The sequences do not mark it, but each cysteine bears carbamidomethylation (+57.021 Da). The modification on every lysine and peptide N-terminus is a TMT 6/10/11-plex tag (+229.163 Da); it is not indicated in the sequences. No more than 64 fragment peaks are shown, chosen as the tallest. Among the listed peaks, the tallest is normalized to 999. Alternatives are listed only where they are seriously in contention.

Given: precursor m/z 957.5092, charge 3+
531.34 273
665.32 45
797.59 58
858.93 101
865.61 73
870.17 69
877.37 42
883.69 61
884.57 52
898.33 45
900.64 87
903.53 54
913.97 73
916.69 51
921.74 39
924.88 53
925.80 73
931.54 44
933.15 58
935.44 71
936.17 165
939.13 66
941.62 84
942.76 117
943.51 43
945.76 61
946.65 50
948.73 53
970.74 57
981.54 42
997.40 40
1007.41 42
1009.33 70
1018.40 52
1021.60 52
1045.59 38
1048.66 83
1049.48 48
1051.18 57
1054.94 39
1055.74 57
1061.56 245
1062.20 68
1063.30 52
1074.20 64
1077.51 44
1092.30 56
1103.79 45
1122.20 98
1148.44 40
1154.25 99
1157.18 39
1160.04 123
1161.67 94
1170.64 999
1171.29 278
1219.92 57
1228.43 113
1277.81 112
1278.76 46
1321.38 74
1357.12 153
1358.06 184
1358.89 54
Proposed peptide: WDPFYSEILGRPTTLAETMGK
Match confidence: 0.99
Mods: only the fixed ones
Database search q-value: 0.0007
Order not shown by the fragments: Y5-E7, I8-R11, P12-L15, A16-E17, M19-K21
Peak identities:
- 1170.64: y(19)^2
- 531.34: b(2)
- 1061.56: y(8)-H2O
- 1228.43: y(20)^2
- 1277.81: y(10)
- 858.93: y(14)^2
- 1154.25: b(18)^2
- 1122.20: y(18)^2
- 1161.67: y(19)-H2O^2
- 1048.66: y(17)^2
- 865.61: y(6)
- 797.59: b(11)^2
- 1278.76: y(10) M+1
- 665.32: y(4)
- 1103.79: b(17)^2

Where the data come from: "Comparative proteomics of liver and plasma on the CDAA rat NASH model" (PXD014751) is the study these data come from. Source species: Rattus norvegicus. The sample: strain: Han Wistar (RjHan:WI); time: 12 weeks on diet; diet: CDAA and CSAA animals mixed in one TMT plex. Digestion enzyme: trypsin. Data were collected with CID fragmentation on Orbitrap Fusion Lumos. Expect fragment mass errors of up to 0.5 m/z.